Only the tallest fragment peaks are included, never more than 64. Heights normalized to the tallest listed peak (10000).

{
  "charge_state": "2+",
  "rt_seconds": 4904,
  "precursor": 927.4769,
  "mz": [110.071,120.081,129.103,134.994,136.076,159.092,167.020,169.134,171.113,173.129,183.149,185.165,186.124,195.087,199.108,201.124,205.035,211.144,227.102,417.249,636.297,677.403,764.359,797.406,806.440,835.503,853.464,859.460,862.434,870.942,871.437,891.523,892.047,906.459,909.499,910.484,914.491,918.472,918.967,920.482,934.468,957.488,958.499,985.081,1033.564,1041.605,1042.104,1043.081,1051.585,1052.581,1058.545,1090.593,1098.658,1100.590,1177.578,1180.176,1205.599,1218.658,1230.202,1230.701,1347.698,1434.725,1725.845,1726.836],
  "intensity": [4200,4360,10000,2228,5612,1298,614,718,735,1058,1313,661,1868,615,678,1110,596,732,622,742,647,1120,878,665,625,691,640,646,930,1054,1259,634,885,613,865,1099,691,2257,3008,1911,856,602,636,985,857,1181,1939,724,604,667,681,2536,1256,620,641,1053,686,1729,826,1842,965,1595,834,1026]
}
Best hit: KGSFSEQGINEFLREL
Probability: 0.99
Elemental formula: C82H128N22O27
Theoretical neutral mass: 1852.9319 Da
Mass error: +3.9 ppm
Matched intensity: 33%
Bonds covered: 12 of 15
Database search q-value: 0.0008
Source protein: Protein disulfide-isomerase A6 (PDIA6, Q15084)
Position in protein: 373-388
Organism: Homo sapiens
Observed mass: 1852.939 Da
Order not shown by the fragments: S3-F4, F12-L13, E15-L16
Labelled peaks: {"417.249": "y3", "677.403": "y5", "806.440": "y6", "920.482": "y7", "1033.564": "y8", "1090.593": "y9", "1218.658": "y10", "1347.698": "y11", "1434.725": "y12", "1725.845": "y15", "186.124": "b2", "636.297": "b6", "764.359": "b7", "934.468": "b9", "797.406": "b14++", "918.472": "p-H2O++", "918.967": "p-NH3++", "120.081": "imm F", "1726.836": "y15 isotope"}

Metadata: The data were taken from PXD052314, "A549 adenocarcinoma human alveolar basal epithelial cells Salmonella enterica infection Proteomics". Species listed for the study: Escherichia coli and Homo sapiens. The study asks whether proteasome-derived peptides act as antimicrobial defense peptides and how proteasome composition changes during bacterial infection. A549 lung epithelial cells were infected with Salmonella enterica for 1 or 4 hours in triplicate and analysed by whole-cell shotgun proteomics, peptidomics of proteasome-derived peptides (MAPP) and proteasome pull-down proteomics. The sample: strain: A549; material: cells. Take into account that no protease digestion was applied to these peptides. MS instrument: Orbitrap Exploris 480 | fragmentation: HCD.